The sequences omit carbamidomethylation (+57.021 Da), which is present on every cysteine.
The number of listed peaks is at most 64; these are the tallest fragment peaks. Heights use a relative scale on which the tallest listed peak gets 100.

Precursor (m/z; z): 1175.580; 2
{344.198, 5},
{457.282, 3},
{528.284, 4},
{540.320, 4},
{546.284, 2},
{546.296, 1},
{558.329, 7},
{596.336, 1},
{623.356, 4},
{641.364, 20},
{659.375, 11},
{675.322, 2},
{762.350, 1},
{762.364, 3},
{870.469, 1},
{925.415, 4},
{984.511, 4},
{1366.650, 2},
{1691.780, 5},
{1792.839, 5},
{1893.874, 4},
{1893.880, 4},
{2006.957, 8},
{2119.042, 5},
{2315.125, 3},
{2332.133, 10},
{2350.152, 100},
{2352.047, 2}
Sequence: MVILTTPNNPTGSVYSEEELR
Estimated confidence: almost certain, 99%
Modifications: none
Chemical formula: C101H164N26O36S
Bonds covered: 10 of 20
Matched peaks: 546.284 = y4 | 675.322 = y5 | 762.364 = y6 | 925.415 = y7 | 1366.650 = y12 | 1691.780 = y15 | 1792.839 = y16 | 1893.880 = y17 | 2006.957 = y18 | 344.198 = b3 | 457.282 = b4 | 558.329 = b5 | 659.375 = b6 | 870.469 = b8 | 984.511 = b9 | 540.320 = b5-H2O | 641.364 = b6-H2O | 2350.152 = precursor

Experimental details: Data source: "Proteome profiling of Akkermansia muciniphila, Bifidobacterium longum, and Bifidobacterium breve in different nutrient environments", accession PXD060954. The origin of the sample is Akkermansia muciniphila ATCC BAA-835. Experimental condition: strain: ATCC BAA-835; treatment: monoculture; medium: BHI base medium; material: cell pellet; time: 24 h. Enzyme: trypsin. The measurements were made on timsTOF Pro.